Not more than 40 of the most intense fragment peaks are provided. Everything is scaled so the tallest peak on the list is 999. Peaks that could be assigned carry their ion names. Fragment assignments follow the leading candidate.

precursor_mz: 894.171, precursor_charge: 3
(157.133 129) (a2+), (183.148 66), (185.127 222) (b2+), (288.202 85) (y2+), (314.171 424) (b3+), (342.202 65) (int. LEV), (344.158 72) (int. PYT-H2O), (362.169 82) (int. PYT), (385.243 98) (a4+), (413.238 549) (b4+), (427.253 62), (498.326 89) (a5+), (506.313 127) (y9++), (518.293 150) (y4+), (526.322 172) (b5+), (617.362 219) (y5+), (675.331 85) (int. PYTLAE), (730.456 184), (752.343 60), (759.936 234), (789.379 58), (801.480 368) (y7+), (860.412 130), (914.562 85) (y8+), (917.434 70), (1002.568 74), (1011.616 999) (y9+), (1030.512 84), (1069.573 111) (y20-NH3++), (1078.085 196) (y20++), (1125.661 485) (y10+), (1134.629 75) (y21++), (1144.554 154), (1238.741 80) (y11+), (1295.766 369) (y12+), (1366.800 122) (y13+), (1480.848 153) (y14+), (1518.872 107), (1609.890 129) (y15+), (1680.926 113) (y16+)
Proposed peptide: ALEVIPYTLAENAGLNPIAIVTELR
Certainty: 99%
Mods: none; Molecular formula: C122H202N30O37; Matched intensity: 82%; Bonds covered: 17 of 24; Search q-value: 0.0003; Observed mass: 2679.491 Da; Cleavage: one end was not made by the enzyme

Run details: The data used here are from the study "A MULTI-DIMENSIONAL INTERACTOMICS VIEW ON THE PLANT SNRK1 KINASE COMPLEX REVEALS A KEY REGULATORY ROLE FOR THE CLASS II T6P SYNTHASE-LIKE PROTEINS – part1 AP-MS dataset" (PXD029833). Species: Arabidopsis thaliana. The proteins underwent trypsin digestion.